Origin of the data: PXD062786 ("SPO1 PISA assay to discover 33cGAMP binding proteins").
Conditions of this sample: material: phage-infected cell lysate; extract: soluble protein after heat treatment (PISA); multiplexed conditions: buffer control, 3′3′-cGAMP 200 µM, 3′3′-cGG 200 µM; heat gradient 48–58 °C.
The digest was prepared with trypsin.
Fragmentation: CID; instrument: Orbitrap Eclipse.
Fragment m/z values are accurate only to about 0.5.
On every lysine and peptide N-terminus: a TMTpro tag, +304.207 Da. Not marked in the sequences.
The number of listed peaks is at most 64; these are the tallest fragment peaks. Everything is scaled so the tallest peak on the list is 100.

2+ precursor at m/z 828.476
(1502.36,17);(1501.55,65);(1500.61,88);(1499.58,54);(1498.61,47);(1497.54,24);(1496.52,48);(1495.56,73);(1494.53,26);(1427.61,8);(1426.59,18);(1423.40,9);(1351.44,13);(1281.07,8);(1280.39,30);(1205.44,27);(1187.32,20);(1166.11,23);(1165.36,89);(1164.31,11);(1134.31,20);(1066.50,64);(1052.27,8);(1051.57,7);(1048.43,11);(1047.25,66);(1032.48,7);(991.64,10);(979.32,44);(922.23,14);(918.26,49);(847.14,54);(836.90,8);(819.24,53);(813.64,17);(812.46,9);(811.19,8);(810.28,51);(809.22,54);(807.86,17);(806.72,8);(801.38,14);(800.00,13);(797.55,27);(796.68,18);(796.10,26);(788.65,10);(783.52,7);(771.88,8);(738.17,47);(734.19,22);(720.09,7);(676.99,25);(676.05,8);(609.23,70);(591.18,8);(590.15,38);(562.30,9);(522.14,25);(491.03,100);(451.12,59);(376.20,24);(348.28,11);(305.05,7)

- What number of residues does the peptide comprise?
  Peptide length = 11 residues.

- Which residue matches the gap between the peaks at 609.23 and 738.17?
  The gap is 128.94, which matches glutamate (E), residue mass 129.04.

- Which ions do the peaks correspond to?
  b1 376.20 | y1 451.12 | b2 491.03 | y2 522.14 | b3 590.15 | y3 609.23 | b4 676.99 | y4-18 720.09 | b5 734.19 | y4 738.17 | y5 809.22 | precursor-18(2+) 819.24 | b6 847.14 | b7 918.26 | y6 922.23 | y7 979.32 | b8 1047.25 | b8+i 1048.43 | y8 1066.50 | b9 1134.31 | y9 1165.36 | b10-18 1187.32 | b10 1205.44 | y10 1280.39

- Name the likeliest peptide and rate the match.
  ADVSGLAESAK
Assignment confidence: 99%

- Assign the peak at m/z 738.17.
  Assignment for m/z 738.17: y4, i.e. the last 4 residues (ESAK), charge 1+.